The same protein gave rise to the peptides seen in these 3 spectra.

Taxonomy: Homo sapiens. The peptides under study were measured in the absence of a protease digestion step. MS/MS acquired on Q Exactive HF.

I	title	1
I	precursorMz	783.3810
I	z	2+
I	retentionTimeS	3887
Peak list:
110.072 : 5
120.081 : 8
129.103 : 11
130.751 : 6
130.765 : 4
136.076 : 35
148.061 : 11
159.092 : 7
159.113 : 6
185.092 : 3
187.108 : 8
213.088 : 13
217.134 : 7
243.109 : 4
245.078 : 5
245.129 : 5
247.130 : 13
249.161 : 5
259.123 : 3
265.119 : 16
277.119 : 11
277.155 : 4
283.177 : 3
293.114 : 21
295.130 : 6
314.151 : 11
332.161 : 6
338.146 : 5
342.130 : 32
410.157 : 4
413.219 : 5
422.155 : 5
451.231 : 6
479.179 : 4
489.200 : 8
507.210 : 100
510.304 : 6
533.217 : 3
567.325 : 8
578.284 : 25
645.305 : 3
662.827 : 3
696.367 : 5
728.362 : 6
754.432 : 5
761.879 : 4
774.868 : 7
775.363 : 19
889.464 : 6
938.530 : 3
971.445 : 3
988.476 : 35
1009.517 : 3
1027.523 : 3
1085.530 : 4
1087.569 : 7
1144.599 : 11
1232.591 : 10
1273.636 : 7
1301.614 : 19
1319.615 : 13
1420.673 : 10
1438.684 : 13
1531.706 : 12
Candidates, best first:
- YEEGPGKNLPFSVE (99%)
Annotation:
| m/z | ion |
|---|---|
| 148.061 | y1 |
| 247.130 | y2 |
| 578.284 | y5 |
| 1144.599 | y11 |
| 1273.636 | y12 |
| 293.114 | b2 |
| 422.155 | b3 |
| 479.179 | b4 |
| 988.476 | b9 |
| 1085.530 | b10 |
| 1232.591 | b11 |
| 971.445 | b9-NH3 |
| 1301.614 | b12-H2O |
| 265.119 | a2 |
| 774.868 | precursor-NH3++ |
| 283.177 | int. PGK |
| 314.151 | int. PFS-H2O |
| 332.161 | int. PFS |
| 510.304 | int. PGKNL |
| 120.081 | imm F |
| 136.076 | imm Y |

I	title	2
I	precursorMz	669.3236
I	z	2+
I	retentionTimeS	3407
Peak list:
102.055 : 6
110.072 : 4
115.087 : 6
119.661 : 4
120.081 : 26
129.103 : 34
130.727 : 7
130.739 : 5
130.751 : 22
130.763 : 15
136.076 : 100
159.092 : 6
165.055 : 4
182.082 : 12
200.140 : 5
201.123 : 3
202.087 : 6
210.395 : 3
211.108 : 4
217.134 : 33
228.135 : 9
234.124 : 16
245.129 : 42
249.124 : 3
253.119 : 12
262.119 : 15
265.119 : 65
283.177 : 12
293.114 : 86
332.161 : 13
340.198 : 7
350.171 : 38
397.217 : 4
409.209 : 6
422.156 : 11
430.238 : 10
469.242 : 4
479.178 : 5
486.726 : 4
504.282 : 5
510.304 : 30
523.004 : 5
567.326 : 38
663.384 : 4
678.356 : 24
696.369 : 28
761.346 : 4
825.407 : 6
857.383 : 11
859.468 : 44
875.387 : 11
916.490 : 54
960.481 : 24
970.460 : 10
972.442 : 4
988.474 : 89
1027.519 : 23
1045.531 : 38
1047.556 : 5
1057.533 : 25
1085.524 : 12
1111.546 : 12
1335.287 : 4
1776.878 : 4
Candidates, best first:
- YEEGPGKNLPFS (99%)
Annotation:
| m/z | ion |
|---|---|
| 253.119 | y2 |
| 350.171 | y3 |
| 859.468 | y8 |
| 430.238 | y8++ |
| 916.490 | y9 |
| 1045.531 | y10 |
| 293.114 | b2 |
| 422.156 | b3 |
| 479.178 | b4 |
| 761.346 | b7 |
| 875.387 | b8 |
| 988.474 | b9 |
| 1085.524 | b10 |
| 332.161 | y3-H2O |
| 1027.519 | y10-H2O |
| 857.383 | b8-H2O |
| 970.460 | b9-H2O |
| 265.119 | a2 |
| 960.481 | a9 |
| 1057.533 | a10 |
| 200.140 | int. NL-CO |
| 217.134 | int. PF-CO |
| 228.135 | int. NL |
| 245.129 | int. PF |
| 283.177 | int. PGK |
| 340.198 | int. GPGK |
| 397.217 | int. PGKN |
| 510.304 | int. PGKNL |
| 102.055 | imm E |
| 120.081 | imm F |
| 136.076 | imm Y |

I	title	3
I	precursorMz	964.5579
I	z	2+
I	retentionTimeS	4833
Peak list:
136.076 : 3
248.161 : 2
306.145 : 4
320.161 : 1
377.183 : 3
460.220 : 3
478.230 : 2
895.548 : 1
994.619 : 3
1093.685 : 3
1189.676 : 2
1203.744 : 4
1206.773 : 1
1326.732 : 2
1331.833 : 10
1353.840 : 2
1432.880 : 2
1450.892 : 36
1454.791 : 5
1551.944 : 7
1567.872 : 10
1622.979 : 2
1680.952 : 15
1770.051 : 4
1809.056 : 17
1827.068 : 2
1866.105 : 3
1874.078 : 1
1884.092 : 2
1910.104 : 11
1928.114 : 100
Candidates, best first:
- SAFATPFLVVRHQLLKT (99%)
Annotation:
| m/z | ion |
|---|---|
| 248.161 | y2 |
| 895.548 | y7 |
| 994.619 | y8 |
| 1093.685 | y9 |
| 1206.773 | y10 |
| 1353.840 | y11 |
| 1450.892 | y12 |
| 1551.944 | y13 |
| 1622.979 | y14 |
| 1770.051 | y15 |
| 306.145 | b3 |
| 377.183 | b4 |
| 478.230 | b5 |
| 1189.676 | b11 |
| 1326.732 | b12 |
| 1454.791 | b13 |
| 1567.872 | b14 |
| 1680.952 | b15 |
| 1809.056 | b16 |
| 1432.880 | y12-H2O |
| 460.220 | b5-H2O |
| 1928.114 | precursor |
| 320.161 | int. FAT |

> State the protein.
Cytochrome c oxidase subunit 7C, mitochondrial (COX7C, P15954).

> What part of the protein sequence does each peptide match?
YEEGPGKNLPFS (19-30), YEEGPGKNLPFSVE (19-32), SAFATPFLVVRHQLLKT (47-63).

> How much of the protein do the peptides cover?
49% coverage, from 31 of 63 residues.